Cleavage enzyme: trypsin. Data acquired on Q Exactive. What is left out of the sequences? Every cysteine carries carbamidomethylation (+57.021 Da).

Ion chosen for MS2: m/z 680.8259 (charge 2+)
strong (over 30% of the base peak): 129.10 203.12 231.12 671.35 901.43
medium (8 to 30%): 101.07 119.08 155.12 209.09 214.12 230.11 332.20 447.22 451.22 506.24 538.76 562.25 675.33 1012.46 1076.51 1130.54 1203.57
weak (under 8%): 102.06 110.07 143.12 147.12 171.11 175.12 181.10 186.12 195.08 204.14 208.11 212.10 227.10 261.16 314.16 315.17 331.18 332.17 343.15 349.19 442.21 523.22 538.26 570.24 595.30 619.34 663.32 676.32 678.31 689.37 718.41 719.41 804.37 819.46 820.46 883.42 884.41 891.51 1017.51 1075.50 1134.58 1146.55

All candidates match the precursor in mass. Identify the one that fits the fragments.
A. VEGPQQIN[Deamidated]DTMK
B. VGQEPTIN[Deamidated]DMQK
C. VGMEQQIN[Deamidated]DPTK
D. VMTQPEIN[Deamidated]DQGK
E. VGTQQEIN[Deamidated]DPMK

D.

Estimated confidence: almost certain
Fragment assignments:
ion	m/z
imm(Q)	101.07
imm(E)	102.06
y1-18	129.10
y1	147.12
y2-18	186.12
a2	203.12
y2	204.14
int. PE-18	209.09
int. TQ-18	212.10
int. PE	227.10
int. TQ	230.11
b2	231.12
b3-18	314.16
y3-17	315.17
b3	332.17
y3	332.20
b4-18	442.21
y4	447.22
y8^2	451.22
y9-18^2	506.24
y5	562.25
int. PEIN[Deamidated]D	570.24
y6	675.33
y6 13C	676.32
y7	804.37
y8-18	883.42
y8-17	884.41
y8	901.43
y10	1130.54